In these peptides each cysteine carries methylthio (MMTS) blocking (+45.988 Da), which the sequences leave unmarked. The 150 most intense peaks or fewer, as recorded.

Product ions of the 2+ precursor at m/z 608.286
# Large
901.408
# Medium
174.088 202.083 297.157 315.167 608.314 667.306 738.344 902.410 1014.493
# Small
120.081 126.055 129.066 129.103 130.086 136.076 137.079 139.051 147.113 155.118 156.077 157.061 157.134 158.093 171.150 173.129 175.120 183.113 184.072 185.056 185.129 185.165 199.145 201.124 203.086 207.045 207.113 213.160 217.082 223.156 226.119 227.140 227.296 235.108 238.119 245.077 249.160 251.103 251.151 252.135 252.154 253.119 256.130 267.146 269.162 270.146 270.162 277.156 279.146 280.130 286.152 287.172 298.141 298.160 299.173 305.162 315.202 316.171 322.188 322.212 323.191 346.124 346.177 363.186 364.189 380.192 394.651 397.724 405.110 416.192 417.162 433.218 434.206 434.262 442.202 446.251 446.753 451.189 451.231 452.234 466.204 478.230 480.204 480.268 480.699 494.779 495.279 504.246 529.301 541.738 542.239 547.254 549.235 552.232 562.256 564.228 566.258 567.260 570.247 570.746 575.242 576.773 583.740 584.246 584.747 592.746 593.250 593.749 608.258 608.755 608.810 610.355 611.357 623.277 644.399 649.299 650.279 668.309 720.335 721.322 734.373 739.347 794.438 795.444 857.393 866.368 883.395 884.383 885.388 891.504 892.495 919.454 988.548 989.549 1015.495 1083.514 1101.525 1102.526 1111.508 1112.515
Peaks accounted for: 175.12: y1 +R, 322.19: y2 +F, 451.23: y3 +E, 566.26: y4 +D, 667.31: y5 +T, 738.34: y6 +A, 901.41: y7 +Y, 1014.49: y8 +I, 1101.53: y9 +S, 202.08: b2 +NS, 315.17: b3 +I, 478.23: b4 +Y, 158.09: y1-NH3, 305.16: y2-NH3, 433.22: y3-H2O, 434.21: y3-NH3, 549.24: y4-NH3, 649.30: y5-H2O, 650.28: y5-NH3, 720.34: y6-H2O, 721.32: y6-NH3, 883.40: y7-H2O, 884.38: y7-NH3, 442.20: y7-H2O^2, 1083.51: y9-H2O, 184.07: b2-H2O, 185.06: b2-NH3, 297.16: b3-H2O, 298.14: b3-NH3, 174.09: a2, 287.17: a3, 173.13: int. SI-CO, 183.11: int. SI-H2O, 201.12: int. SI, 207.11: int. YA-CO, 217.08: int. TD, 235.11: int. YA, 245.08: int. DE, 249.16: int. IY-CO, 277.16: int. IY, 346.12: int. TDE, 346.18: int. SIY-H2O, 364.19: int. SIY, 417.16: int. ATDE, 120.08: imm. F, 136.08: imm. Y, 137.08: imm. Y+i, 203.09: b2+i, 298.16: b3-H2O+i, 316.17: b3+i, 323.19: y2+i, 452.23: y3+i, 567.26: y4+i, 668.31: y5+i, 739.35: y6+i, 885.39: y7-NH3+i, 902.41: y7+i, 1015.50: y8+i, 1102.53: y9+i
Call: NSIYATDEFR
Reliability: 0.99
Not ruled out: none
Modifications: none; Chemical formula: C53H78N14O19; Monoisotopic mass: 1214.5568 Da; Matched intensity: 71%; Backbone bonds with an ion: 9 of 9; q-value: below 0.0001; Neutral mass: 1214.557 Da; Stretches of unproven order: none

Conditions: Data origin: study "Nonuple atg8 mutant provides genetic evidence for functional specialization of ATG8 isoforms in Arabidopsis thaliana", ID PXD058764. The sample material stems from Arabidopsis thaliana. Conditions of this sample: strain: Col-0; material: seedlings, 7-day-old; extract: streptavidin pull-down of biotinylated proteins, on-bead trypsin digest. The peptides result from digestion with trypsin. Instrument and fragmentation method: Orbitrap Exploris 480, HCD.